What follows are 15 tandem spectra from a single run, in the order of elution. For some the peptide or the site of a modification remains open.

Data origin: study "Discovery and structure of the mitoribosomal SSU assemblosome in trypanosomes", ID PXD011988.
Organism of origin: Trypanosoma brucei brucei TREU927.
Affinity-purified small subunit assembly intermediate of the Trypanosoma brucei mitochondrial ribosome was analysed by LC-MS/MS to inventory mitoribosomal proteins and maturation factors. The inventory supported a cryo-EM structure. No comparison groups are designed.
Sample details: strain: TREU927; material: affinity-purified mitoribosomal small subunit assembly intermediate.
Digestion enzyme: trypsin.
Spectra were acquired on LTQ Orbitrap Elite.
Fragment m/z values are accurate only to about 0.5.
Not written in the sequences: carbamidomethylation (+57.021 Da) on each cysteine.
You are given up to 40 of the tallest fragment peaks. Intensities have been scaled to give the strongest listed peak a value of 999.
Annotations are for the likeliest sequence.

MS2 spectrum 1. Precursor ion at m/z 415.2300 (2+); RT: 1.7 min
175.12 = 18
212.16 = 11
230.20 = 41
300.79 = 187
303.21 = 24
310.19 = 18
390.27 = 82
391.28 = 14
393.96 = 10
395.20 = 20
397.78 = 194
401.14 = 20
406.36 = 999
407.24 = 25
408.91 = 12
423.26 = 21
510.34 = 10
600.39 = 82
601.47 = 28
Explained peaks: 175.12 = y(1)+, 303.21 = y(2)+, 390.27 = y(3)+, 600.39 = y(5)+, 300.79 = y(5)++, 230.20 = b(2)+, 212.16 = b(2)-H2O+, 310.19 = b(3)-NH3+, 423.26 = b(4)-NH3+, 510.34 = b(5)-NH3+, 406.36 = prec-H2O++, 391.28 = y(3)+ M+1, 601.47 = y(5)+ M+1
Suggested sequence: QTPLSQR
Conf.: 0.85
Also possible: none found
Theoretical neutral mass: 828.4454 Da; Precursor mass error: +0.1 ppm; Protein: Uncharacterized protein (Tb11.01.6285, Q381W9)

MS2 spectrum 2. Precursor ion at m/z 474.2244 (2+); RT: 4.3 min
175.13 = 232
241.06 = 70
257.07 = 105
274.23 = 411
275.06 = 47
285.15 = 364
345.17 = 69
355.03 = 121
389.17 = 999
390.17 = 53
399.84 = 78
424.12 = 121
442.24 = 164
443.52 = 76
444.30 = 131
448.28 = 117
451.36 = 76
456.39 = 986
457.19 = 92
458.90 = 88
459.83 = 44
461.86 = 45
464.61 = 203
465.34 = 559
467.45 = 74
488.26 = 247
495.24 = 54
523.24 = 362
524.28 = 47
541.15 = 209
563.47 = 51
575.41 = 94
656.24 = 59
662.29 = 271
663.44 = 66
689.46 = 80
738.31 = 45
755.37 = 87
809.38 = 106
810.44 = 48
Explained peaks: 175.13 = y(1)+, 274.23 = y(2)+, 389.17 = y(3)+, 488.26 = y(4)+, 575.41 = y(5)+, 689.46 = y(6)+, 257.07 = y(2)-NH3+, 241.06 = b(2)-H2O+, 355.03 = b(3)-H2O+, 442.24 = b(4)-H2O+, 541.15 = b(5)-H2O+, 656.24 = b(6)-H2O+, 755.37 = b(7)-H2O+, 465.34 = prec-H2O++, 390.17 = y(3)+ M+1
Suggested sequence: EENSVDVR
Conf.: 0.98
Also possible: none found
Theoretical neutral mass: 946.4356 Da; Precursor mass error: -1.4 ppm; Protein: PROP1-like PPR domain-containing protein (TB927.1.2990, Q4GYS4)

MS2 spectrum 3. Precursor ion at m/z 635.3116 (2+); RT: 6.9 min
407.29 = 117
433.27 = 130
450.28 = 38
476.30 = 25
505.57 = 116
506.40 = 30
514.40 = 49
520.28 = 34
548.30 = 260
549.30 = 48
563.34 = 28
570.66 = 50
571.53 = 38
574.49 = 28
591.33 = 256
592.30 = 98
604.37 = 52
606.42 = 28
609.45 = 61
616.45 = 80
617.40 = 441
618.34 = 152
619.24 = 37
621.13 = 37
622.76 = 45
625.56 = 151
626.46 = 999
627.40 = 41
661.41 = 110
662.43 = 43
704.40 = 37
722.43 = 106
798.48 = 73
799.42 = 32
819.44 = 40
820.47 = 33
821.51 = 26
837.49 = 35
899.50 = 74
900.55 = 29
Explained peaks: none
Suggested sequence: no peptide assigned

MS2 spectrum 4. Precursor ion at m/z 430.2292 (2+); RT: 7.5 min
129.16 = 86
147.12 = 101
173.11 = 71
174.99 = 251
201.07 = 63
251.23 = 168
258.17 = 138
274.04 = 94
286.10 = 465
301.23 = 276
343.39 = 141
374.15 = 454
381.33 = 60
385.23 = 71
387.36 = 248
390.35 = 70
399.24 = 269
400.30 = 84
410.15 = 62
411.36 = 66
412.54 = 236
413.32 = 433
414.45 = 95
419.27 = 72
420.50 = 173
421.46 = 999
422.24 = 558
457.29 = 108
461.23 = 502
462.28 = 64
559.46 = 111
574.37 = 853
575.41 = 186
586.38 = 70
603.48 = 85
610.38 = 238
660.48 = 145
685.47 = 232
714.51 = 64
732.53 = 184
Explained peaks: none
Suggested sequence: no reliable match

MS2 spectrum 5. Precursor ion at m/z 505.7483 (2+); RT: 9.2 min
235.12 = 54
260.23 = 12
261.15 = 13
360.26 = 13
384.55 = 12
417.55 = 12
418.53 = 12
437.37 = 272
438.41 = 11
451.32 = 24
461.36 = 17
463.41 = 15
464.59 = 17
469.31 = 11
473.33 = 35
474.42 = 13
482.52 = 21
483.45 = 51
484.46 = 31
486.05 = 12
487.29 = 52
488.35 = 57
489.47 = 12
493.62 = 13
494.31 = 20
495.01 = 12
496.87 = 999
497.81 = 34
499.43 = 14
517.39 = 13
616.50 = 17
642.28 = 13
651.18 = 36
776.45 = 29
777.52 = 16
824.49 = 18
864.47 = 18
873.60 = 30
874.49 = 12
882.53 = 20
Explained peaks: 776.45 = y(6)+, 873.60 = y(7)+, 437.37 = y(7)++, 235.12 = b(2)+, 494.31 = b(4)+, 496.87 = prec-H2O++, 777.52 = y(6)+ M+1, 874.49 = y(7)+ M+1
Suggested sequence: HPCVPCLK
Conf.: 0.90
Also possible: none found
Theoretical neutral mass: 1009.4837 Da; Precursor mass error: -1.7 ppm; Protein: Manganese/iron superoxide dismutase C-terminal domain-containing protein (Tb04.26G5.610, Q585I1)

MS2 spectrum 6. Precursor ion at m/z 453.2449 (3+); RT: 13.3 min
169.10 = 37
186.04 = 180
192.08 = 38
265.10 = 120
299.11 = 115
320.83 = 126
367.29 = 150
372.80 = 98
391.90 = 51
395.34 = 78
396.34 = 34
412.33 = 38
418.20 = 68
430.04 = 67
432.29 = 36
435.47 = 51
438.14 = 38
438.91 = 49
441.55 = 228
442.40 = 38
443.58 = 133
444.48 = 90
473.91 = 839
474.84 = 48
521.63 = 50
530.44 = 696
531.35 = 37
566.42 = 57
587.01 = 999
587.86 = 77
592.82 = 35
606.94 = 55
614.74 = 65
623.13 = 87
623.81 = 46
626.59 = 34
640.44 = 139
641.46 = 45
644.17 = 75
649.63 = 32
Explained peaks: 372.80 = y(6)++, 473.91 = y(8)++, 530.44 = y(9)++, 587.01 = y(10)++, 186.04 = b(2)+, 299.11 = b(3)+
Suggested sequence: ANLLSDAHNFKK
Conf.: 0.90
Also possible: none found
Theoretical neutral mass: 1356.7150 Da; Precursor mass error: -1.6 ppm

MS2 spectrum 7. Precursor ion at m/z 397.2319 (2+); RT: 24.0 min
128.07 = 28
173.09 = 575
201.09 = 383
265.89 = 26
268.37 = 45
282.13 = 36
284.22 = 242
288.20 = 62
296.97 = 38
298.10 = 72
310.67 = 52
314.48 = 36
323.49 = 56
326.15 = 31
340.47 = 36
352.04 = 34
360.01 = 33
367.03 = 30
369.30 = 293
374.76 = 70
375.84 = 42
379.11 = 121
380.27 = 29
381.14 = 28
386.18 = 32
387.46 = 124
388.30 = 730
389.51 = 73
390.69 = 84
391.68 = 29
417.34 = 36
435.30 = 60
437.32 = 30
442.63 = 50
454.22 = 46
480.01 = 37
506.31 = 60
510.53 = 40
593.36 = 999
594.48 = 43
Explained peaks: none
Suggested sequence: no reliable match

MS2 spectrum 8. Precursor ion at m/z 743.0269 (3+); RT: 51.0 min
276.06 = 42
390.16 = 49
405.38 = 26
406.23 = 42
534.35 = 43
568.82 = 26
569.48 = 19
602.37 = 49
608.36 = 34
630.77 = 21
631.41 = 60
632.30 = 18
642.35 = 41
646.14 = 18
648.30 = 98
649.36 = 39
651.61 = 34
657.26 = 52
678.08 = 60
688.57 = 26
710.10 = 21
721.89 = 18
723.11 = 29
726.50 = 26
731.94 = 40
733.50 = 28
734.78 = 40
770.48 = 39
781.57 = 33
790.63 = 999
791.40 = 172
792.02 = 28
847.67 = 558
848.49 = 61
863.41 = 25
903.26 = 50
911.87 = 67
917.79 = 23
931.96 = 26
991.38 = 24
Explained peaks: none
Suggested sequence: no peptide assigned

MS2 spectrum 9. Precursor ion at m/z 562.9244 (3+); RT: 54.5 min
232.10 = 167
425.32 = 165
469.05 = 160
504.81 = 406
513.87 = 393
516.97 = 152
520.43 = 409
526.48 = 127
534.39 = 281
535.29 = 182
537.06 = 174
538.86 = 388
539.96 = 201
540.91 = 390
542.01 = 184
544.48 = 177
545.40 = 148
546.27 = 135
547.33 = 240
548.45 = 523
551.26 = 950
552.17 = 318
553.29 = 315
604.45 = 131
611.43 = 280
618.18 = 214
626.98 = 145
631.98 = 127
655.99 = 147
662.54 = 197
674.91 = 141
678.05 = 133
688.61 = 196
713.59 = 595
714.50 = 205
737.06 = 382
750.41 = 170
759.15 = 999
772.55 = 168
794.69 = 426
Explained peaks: none
Suggested sequence: no peptide assigned

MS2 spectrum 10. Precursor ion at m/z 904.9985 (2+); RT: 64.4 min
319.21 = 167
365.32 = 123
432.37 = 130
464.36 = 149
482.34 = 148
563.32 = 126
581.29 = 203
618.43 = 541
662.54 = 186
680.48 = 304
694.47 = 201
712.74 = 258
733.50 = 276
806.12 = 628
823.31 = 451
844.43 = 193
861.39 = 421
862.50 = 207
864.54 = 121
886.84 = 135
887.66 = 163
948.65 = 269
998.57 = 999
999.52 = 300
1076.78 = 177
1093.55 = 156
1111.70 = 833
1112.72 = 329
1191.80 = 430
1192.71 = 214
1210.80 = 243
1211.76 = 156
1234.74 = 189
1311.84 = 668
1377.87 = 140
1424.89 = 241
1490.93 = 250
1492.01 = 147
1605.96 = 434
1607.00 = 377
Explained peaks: none
Suggested sequence: unassigned

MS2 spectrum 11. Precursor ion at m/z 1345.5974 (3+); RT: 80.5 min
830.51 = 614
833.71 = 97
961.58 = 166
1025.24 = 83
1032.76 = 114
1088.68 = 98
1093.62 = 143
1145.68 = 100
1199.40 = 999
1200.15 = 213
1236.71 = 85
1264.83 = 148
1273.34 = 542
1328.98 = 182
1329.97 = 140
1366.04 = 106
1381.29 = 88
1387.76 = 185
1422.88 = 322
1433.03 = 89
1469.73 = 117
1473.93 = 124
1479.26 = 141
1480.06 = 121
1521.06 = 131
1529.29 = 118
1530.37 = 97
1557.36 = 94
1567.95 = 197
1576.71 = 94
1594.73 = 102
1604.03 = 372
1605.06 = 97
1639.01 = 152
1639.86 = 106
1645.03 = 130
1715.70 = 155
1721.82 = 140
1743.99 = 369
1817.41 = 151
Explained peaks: 830.51 = y(7)+, 961.58 = y(8)+, 1032.76 = y(9)+, 1145.68 = y(10)+, 1645.03 = y(15)+, 1199.40 = y(23)++, 1639.01 = b(16)+, 1381.29 = b(28)++, 1473.93 = b(15)-H2O+, 1639.86 = b(16)+ M+1
Suggested sequence: DLSSFGGQADTLADLFPDGSHDGSPSGEEIAMPSTDPWK
Conf.: 0.60
Also possible: none found

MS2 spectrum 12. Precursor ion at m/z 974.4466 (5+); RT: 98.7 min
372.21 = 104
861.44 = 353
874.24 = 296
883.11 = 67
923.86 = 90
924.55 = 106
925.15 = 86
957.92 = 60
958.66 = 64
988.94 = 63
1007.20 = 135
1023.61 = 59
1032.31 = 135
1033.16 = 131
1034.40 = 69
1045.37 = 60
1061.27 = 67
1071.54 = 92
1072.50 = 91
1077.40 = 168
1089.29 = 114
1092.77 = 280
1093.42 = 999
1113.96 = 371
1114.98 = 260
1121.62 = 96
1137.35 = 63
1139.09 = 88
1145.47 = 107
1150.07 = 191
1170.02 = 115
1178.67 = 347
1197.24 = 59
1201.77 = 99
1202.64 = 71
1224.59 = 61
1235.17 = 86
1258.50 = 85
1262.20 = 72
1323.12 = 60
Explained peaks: none
Suggested sequence: unidentified

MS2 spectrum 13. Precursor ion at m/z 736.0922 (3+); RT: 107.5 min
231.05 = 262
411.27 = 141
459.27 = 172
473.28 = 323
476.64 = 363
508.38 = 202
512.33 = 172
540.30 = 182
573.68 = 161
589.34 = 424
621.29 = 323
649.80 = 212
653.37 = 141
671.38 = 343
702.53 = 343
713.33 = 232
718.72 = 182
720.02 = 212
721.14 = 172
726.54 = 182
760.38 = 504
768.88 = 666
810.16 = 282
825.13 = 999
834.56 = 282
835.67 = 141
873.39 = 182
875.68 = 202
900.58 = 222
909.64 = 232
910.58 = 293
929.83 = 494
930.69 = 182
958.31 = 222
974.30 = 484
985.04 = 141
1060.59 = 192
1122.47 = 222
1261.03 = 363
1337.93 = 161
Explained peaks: none
Suggested sequence: unassigned

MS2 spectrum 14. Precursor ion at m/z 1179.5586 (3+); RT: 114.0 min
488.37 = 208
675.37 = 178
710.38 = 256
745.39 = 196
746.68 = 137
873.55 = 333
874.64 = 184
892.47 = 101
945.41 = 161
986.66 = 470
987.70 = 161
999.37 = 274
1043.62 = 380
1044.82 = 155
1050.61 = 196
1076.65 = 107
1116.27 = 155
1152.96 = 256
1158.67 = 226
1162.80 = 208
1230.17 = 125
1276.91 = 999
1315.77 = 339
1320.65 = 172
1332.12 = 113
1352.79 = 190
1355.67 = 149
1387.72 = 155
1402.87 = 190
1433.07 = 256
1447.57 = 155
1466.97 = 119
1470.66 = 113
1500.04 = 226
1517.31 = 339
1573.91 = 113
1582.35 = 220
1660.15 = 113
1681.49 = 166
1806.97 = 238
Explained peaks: 488.37 = y(4)+, 745.39 = y(6)+, 873.55 = y(7)+, 986.66 = y(8)+, 1043.62 = y(9)+, 1158.67 = y(10)+, 1500.04 = y(13)+, 1352.79 = y(12)-H2O+, 1387.72 = b(25)-H2O++, 874.64 = y(7)+ M+1, 987.70 = y(8)+ M+1, 1044.82 = y(9)+ M+1
Suggested sequence: YNNIFNGYPGPNLDEAEEEVLDGLQAWLAER
Conf.: 0.60
Also possible: none found

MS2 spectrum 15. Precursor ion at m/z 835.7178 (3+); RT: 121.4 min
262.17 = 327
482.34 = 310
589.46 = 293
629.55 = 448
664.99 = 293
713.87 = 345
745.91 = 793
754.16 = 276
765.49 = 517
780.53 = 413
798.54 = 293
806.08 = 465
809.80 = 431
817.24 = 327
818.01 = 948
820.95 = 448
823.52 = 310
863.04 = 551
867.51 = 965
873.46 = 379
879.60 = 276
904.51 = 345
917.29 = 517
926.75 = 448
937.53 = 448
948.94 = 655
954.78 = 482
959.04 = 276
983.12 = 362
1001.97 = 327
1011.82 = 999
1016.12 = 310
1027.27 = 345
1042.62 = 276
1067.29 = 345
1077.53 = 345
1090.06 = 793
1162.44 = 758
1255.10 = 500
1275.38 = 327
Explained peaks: none
Suggested sequence: no reliable match